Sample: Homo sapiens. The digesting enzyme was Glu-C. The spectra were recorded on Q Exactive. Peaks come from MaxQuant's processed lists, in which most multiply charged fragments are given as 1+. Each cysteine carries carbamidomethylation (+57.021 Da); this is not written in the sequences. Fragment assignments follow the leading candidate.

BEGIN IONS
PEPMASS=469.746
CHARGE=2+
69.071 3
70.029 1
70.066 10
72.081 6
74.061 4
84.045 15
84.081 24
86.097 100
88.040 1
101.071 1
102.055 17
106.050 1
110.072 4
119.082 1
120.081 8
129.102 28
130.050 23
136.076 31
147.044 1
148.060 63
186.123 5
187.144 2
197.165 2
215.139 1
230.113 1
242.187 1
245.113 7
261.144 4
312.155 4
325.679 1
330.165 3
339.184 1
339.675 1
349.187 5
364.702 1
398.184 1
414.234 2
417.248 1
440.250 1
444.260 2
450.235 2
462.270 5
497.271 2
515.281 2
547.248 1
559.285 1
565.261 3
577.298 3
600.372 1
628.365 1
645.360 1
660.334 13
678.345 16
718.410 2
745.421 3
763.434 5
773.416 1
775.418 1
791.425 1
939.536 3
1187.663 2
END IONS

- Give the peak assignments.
  m/z 148.060: y1+
m/z 261.144: y2+
m/z 775.418: y7+
m/z 349.187: b3+
m/z 462.270: b4+
m/z 577.298: b5+
m/z 678.345: b6+
m/z 339.675: b6++
m/z 791.425: b7+
m/z 130.050: y1-H2O+
m/z 444.260: b4-H2O+
m/z 559.285: b5-H2O+
m/z 660.334: b6-H2O+
m/z 773.416: b7-H2O+
m/z 763.434: a7+
m/z 186.123: int GK
m/z 187.144: int TI-CO
m/z 215.139: int TI
m/z 242.187: int KI
m/z 312.155: int IDT-H2O
m/z 330.165: int IDT
m/z 414.234: int GKID
m/z 74.061: immonium T
m/z 84.045: immonium E-H2O
m/z 84.081: immonium K-NH3
m/z 86.097: immonium L/I
m/z 88.040: immonium D
m/z 102.055: immonium E
m/z 136.076: immonium Y

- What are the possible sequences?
  YGKIDTIE
Chance of being right: 99%
Other contenders: none

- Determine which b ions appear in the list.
  b3, b4, b5, b6 and b7.